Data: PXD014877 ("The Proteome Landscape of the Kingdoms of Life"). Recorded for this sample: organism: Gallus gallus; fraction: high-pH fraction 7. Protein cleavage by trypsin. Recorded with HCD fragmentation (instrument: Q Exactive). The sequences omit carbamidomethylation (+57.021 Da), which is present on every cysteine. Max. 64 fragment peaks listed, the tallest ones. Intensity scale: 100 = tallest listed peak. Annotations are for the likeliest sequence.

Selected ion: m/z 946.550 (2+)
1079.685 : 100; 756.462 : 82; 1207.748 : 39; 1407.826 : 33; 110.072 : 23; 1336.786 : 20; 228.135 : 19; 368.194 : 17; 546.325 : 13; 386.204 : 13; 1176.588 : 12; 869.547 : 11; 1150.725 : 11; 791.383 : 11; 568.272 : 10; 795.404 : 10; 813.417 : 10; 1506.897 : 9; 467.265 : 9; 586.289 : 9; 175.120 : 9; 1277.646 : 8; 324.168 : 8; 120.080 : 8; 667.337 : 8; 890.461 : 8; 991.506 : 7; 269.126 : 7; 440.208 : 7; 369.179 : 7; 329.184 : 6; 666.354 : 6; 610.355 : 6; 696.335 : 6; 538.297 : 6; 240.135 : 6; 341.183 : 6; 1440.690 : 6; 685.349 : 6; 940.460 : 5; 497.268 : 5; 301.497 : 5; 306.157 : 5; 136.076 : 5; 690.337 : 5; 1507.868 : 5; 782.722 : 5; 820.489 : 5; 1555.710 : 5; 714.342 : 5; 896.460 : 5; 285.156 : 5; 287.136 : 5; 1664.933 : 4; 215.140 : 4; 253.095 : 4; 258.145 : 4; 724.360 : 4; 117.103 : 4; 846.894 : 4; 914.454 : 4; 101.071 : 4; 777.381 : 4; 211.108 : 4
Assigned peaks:
546.325 → y5
756.462 → y7 +PI
869.547 → y8 +I
1079.685 → y10 +PI
1150.725 → y11 +A
1207.748 → y12 +G
1336.786 → y13 +E
1407.826 → y14 +A
1506.897 → y15 +V
228.135 → b2 +VQ
285.156 → b3 +G
386.204 → b4 +T
685.349 → b7 +VAE
813.417 → b9 +GA
211.108 → b2-NH3
368.194 → b4-H2O
369.179 → b4-NH3
467.265 → b5-H2O
538.297 → b6-H2O
667.337 → b7-H2O
724.360 → b8-H2O
795.404 → b9-H2O
240.135 → int. GTV-H2O
258.145 → int. GTV
269.126 → int. QGT-H2O
287.136 → int. QGT
329.184 → int. GTVA
610.355 → int. PISAQL
101.071 → Q immonium
Potential peptides:
* VQGTVAEGAPIIPISAQLK	almost certain, 99%
Chemical formula: C85H146N22O26 | Cleavages seen: 11 of 18 | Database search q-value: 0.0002 | Neutral mass: 1891.085 Da | Specificity: one end was not made by the enzyme